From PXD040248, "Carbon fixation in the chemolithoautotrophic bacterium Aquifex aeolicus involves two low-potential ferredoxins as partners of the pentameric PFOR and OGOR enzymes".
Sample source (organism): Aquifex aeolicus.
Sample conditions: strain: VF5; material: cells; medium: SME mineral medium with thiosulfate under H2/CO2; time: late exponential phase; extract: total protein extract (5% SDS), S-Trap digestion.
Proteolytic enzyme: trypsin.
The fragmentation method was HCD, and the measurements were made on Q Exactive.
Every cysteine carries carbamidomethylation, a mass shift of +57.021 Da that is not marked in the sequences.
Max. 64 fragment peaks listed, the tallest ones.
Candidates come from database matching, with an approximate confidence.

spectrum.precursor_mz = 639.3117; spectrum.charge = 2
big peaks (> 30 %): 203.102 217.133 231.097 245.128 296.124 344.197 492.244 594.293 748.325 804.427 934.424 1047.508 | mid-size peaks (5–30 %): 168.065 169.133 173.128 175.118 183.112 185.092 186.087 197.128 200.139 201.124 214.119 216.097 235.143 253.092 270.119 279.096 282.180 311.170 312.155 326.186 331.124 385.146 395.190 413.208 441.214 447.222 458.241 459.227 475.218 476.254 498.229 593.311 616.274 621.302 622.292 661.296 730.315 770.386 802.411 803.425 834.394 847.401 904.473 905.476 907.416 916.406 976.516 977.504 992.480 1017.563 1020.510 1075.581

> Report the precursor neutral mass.
It is 1276.609 Da, since (m/z − 1.00728) × 2 gives that value.

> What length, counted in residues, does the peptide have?
11 residues in total.

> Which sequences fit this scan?
TELSVSYIDHN
Probability: 90%
Close rivals: none in contention

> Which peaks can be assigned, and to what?
270.119,y_2
385.146,y_3
498.229,y_4
661.296,y_5
748.325,y_6
847.401,y_7
934.424,y_8
1047.508,y_9
231.097,b_2
253.092,y_2-17
730.315,y_6-18
916.406,y_8-18
203.102,a_2